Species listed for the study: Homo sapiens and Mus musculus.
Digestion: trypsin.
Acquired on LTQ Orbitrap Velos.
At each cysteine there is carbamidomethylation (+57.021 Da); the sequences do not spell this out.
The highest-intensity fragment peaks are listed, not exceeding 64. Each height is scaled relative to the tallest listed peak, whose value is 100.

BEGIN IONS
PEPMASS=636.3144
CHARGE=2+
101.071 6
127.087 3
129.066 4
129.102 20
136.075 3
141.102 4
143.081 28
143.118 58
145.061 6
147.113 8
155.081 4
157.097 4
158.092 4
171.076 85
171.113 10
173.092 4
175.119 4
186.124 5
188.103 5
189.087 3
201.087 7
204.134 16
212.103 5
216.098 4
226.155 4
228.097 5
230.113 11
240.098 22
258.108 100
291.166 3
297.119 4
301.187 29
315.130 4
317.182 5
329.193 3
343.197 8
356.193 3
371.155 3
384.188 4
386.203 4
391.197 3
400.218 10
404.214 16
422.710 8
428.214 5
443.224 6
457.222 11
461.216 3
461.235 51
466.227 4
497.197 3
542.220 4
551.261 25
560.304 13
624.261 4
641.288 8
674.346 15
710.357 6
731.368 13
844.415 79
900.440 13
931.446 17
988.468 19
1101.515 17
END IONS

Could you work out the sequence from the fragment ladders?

The precursor, m/z 636.3144 with charge state 2+, has neutral mass 1270.614 Da.

y series, C-terminal residue first, counted from water plus a proton (19.018):
y1 147.113: +128.095 = K
y2 204.134: +57.021 = G
y3 291.166: +87.032 = S
y4 404.214: +113.048 = P(+15.99)
y5 461.235: +57.021 = G
y6 560.304: +99.069 = V
y7 674.346: +114.042 = N
y8 731.368: +57.022 = G
y9 844.415: +113.047 = P(+15.99)
y10 931.446: +87.031 = S
y11 988.468: +57.022 = G
y12 1101.515: +113.047 = P(+15.99)
Subtract the last y ion from the whole peptide (MH+): 170.11 = maybe A + V, or G + L/I; order not shown

b-ion series, N-terminus onward, starting at 1.007 (a proton):
b2 171.113: +170.106 = maybe A + V, or G + L/I; order not shown
b? 428.214: +257.101 = maybe A + W, or C(+57.02) + P, or E + Q; order not shown

Partial sequence: {170.106}P[Oxidation]GSP[Oxidation]GNVGP[Oxidation]SGK.

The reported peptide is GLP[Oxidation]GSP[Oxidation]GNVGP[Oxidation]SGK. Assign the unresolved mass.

GL weighs 170.106, for the gap of 170.106.
Its calculated mass is 1270.615 Da, and the precursor gives 1270.614.

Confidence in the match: 0.90
Peaks accounted for:
mz,ion
258.108,int(P[Oxidation]GS)
171.076,int(P[Oxidation]G)
844.415,y9
143.118,a2
461.235,y5
143.081,int(P[Oxidation]G-CO)
551.261,y12 2+
240.098,int(P[Oxidation]GS-H2O)
129.102,y1-H2O
988.468,y11
931.446,y10
1101.515,y12
404.214,y4
204.134,y2
674.346,y7
731.368,y8
560.304,y6
457.222,y10-H2O 2+
171.113,b2
400.218,a5
147.113,y1
422.710,y9 2+
201.087,int(SP[Oxidation])
443.224,y5-H2O
145.061,int(GS)
186.124,y2-H2O
428.214,b5
315.130,int(GSP[Oxidation]G)
386.203,y4-H2O
542.220,int(P[Oxidation]GSP[Oxidation]GN)
466.227,y10 2+
173.092,int(SP[Oxidation]-CO)
157.097,int(VG)
384.188,int(P[Oxidation]GNV)
371.155,int(P[Oxidation]GSP[Oxidation])
291.166,y3